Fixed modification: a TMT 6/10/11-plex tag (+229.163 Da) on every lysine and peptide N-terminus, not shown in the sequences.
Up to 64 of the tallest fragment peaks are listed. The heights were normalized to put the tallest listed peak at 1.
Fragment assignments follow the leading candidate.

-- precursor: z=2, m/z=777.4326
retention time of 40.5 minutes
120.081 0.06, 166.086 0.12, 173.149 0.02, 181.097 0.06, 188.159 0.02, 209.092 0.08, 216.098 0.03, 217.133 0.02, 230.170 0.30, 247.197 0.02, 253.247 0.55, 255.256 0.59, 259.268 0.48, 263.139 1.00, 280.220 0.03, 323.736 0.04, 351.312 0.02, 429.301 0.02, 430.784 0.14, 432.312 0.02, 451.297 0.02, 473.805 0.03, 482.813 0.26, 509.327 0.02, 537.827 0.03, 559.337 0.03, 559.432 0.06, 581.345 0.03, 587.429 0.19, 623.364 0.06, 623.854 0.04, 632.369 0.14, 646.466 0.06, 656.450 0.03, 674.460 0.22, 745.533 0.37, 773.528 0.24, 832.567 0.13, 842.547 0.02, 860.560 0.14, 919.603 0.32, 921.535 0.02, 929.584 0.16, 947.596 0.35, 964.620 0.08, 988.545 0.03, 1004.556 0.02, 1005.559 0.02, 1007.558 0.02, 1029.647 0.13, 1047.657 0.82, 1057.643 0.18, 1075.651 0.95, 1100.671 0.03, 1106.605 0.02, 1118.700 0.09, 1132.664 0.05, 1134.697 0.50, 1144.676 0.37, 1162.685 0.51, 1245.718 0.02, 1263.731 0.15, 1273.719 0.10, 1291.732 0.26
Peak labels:
166.086: y1 +F
263.139: y2 +P
587.429: b1 +K
674.460: b2 +S
773.528: b3 +V
860.560: b4 +S
947.596: b5 +S
1075.651: b6 +Q
1162.685: b7 +S
1291.732: b8 +E
656.450: b2-H2O
842.547: b4-H2O
929.584: b5-H2O
1057.643: b6-H2O
1144.676: b7-H2O
1273.719: b8-H2O
559.432: a1
646.466: a2
745.533: a3
832.567: a4
919.603: a5
1047.657: a6
1263.731: a8
216.098: internal SQ
120.081: immonium F
230.170: intact tag
Peptide matches:
  KSVSSQSEPF [99%]
Modified residues: only the fixed ones
Formula: C63[13C]8H114N14[15N]2O22
Error: +0.2 ppm
Explained intensity: 65%
Bonds covered: 9 of 9
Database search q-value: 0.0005
Protein: Cupin type-1 domain-containing protein (KIW84_050644, A0A9D4WHZ2)
Position in protein: 245-254
Order taken from the database: none

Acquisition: Taxon: Lathyrus oleraceus subsp. oleraceus. Experimental condition: material: seed protein isolate. Proteins were cut into peptides with trypsin. Spectrometer: Q Exactive.